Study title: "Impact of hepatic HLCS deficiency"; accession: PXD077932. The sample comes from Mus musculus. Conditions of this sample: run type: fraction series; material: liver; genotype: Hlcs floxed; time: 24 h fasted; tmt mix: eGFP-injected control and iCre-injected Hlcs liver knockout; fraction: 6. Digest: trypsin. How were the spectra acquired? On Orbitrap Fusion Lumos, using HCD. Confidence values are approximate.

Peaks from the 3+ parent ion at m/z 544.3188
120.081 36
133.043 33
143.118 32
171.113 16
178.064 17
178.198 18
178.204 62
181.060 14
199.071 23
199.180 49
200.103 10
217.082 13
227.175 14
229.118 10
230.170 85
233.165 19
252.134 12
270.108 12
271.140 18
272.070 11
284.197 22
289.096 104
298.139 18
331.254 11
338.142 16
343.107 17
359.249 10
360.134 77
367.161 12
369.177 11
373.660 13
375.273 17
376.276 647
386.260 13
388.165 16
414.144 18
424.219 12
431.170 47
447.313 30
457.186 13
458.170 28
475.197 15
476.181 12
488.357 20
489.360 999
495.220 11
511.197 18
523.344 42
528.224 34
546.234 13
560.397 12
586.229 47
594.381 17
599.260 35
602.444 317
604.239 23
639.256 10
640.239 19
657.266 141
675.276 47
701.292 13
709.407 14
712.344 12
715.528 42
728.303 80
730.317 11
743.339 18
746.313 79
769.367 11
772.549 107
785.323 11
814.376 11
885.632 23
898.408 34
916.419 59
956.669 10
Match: ESVC[Carbamidomethyl]QAALGLILK[TMT6plex]
How sure: high
Elemental formula: C69[13C]4H128N17[15N]O21S
Calculated mass: 1629.9327 Da
Mass error: +1.2 ppm
Intensity explained: 82%
Bond coverage: 10 of 12
Protein: Methylcrotonoyl-CoA carboxylase subunit alpha, mitochondrial (Mccc1, Q99MR8)
Position in protein: 502-514
Species: Mus musculus
Observed mass: 1629.935 Da
Order not fixed by the main ion series: E1-S2, V3-C4
Peaks accounted for: y_1 at 376.276, y_2 at 489.360, y_3 at 602.444, y_4 at 715.528, y_5 at 772.549, y_6 at 885.632, y_7 at 956.669, b_2 at 217.082, b_4 at 476.181, b_5 at 604.239, b_6 at 675.276, b_7 at 746.313, b_9 at 916.419, y_1-NH3 at 359.249, b_2-H2O at 199.071, b_3-H2O at 298.139, b_4-H2O at 458.170, b_5-H2O at 586.229, b_6-H2O at 657.266, b_7-H2O at 728.303, b_9-H2O at 898.408, int. LG-CO at 143.118, int. LG at 171.113, int. LI-CO at 199.180, int. QA at 200.103, int. LI at 227.175, int. QAA at 271.140, int. LGL at 284.197, int. C[Carbamidomethyl]Q at 289.096, int. C[Carbamidomethyl]QA at 360.134, int. VC[Carbamidomethyl]Q at 388.165, int. C[Carbamidomethyl]QAA at 431.170, int. SVC[Carbamidomethyl]Q at 475.197, imm. C(cam) at 133.043, cleaved tag at 230.170